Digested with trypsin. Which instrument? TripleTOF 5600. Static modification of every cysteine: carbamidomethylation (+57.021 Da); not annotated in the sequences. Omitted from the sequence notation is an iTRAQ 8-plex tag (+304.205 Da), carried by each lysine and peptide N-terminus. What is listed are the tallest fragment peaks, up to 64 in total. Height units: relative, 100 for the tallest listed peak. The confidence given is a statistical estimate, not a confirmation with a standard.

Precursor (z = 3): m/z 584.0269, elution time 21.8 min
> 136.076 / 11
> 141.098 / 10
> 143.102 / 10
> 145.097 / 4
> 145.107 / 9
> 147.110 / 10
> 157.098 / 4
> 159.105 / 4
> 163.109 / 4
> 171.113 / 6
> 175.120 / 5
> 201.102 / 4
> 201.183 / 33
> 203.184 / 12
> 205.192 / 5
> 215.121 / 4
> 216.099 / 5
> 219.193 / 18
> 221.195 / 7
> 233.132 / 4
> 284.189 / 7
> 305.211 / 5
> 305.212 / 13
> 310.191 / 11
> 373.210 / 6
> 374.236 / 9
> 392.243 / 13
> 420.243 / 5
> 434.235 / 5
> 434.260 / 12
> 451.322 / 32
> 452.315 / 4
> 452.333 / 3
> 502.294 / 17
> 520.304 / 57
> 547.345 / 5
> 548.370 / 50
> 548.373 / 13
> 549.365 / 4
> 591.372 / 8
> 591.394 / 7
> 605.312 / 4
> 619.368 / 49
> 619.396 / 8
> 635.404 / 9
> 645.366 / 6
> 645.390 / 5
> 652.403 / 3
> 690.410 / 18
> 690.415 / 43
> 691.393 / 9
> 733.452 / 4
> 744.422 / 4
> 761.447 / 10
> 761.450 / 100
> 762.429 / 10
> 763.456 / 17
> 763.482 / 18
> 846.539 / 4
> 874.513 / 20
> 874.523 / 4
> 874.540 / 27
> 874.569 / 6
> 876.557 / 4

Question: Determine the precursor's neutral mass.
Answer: The value is 1749.059 Da, the product of (m/z − 1.00728) and 3.

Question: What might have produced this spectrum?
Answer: SQVAALIGASPK, probability 0.99

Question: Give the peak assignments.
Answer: 520.304: b_2; 548.370: y_2; 619.368: b_3; 451.322: y_1; 690.410: b_4; 763.456: y_5; 502.294: b_2-H2O; 305.212: tag ion; 392.243: b_1; 761.447: b_5; 635.404: y_3; 591.372: a_3; 216.099: internal-GAS; 733.452: a_5; 744.422: b_5-NH3; 846.539: a_6; 874.523: b_6; 876.557: y_6

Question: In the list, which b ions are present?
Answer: b1, b2, b3, b4, b5 and b6.

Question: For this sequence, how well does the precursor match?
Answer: The error is -1.2 ppm relative to the theoretical m/z of 584.0276.